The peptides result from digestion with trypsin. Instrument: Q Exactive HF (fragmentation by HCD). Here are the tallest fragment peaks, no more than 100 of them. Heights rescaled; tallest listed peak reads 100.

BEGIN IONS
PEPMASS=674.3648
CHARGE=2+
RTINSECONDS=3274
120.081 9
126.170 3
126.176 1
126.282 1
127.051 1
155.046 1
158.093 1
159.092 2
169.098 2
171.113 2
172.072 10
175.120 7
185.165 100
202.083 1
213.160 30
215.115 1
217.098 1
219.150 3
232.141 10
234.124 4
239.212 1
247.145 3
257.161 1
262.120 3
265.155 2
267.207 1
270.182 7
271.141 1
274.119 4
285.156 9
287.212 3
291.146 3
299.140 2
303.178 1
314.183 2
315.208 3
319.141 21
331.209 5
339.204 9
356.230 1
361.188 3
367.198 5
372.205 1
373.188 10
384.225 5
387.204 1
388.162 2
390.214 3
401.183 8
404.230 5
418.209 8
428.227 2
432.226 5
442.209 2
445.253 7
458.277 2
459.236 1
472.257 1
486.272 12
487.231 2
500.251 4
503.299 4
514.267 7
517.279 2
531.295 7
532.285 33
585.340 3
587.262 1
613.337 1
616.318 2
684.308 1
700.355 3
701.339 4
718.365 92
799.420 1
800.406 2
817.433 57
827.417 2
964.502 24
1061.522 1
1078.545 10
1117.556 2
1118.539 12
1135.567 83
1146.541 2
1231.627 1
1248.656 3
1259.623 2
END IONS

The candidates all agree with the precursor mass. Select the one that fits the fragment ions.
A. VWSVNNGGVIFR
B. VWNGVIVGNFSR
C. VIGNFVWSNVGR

C, that is, VIGNFVWSNVGR.

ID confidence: 99%
Annotated peaks: 120.081: immonium F; 158.093: y1-NH3; 159.092: immonium W; 171.113: int IG; 172.072: int GN; 175.120: y1; 185.165: a2; 202.083: int SN; 213.160: b2; 215.115: y2-NH3; 219.150: int FV-CO; 232.141: y2; 234.124: int NF-CO; 247.145: int FV; 262.120: int NF; 270.182: b3; 271.141: int NVG; 274.119: int WS; 285.156: int IGN; 314.183: y3-NH3; 319.141: int GNF; 331.209: y3; 356.230: a4; 361.188: int NFV; 367.198: b4-NH3; 373.188: int VWS; 384.225: b4; 388.162: int WSN; 418.209: int GNFV; 428.227: y4-NH3; 432.226: int IGNF; 445.253: y4; 487.231: int VWSN; 503.299: a5; 514.267: b5-NH3; 531.295: b5; 532.285: y5; 613.337: b6-NH3; 616.318: y11-NH3^2+; 700.355: y6-H2O; 701.339: y6-NH3; 718.365: y6; 799.420: b7-NH3; 800.406: y7-NH3; 817.433: y7; 964.502: y8; 1061.522: y9-NH3; 1078.545: y9; 1117.556: y10-H2O; 1118.539: y10-NH3; 1135.567: y10; 1231.627: y11-NH3; 1248.656: y11